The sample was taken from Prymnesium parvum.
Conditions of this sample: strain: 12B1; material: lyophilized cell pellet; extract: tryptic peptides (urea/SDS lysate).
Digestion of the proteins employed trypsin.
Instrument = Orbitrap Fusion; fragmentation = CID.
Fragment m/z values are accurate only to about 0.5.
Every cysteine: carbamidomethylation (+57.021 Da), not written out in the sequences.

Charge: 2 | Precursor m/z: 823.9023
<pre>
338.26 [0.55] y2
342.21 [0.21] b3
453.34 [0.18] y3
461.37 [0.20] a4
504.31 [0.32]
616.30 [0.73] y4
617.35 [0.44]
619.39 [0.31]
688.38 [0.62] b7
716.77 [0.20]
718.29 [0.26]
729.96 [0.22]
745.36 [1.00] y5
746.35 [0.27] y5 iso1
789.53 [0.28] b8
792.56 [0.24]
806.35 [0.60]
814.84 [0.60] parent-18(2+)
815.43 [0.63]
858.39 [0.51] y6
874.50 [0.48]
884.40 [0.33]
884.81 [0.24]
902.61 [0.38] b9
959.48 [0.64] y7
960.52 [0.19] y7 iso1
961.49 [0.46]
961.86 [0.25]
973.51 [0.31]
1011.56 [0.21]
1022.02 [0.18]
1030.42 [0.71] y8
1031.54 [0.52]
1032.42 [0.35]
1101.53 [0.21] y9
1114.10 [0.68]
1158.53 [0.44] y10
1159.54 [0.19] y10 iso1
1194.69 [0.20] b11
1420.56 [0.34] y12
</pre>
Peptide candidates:
1) LIDFGAATLEYDYR (0.99)
Modifications: none; Elemental formula: C76H111N17O24; Calculated monoisotopic mass: 1645.7988 Da; Mass error: -5.3 ppm; Matched intensity: 54%; Species: Prymnesium parvum; Precursor neutral mass: 1645.790 Da; Order not fixed by the main ion series: Y13-R14